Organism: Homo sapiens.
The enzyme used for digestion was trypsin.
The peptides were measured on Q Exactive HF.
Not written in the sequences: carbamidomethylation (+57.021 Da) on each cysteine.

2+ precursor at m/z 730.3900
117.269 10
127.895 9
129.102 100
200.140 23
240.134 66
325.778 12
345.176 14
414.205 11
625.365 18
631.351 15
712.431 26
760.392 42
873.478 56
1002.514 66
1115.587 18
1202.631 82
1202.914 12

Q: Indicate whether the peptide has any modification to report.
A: No reportable modification.

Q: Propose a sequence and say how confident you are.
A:
1) EKSIEIENLQTR | 0.99

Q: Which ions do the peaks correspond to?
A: 240.134 b2-H2O, 345.176 b3, 631.351 y5, 760.392 y6, 873.478 y7, 1002.514 y8, 1115.587 y9, 1202.631 y10

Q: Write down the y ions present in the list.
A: y5, y6, y7, y8, y9 and y10.

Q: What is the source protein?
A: Rab11 family-interacting protein 3 (RAB11FIP3, O75154), residues 536 to 547.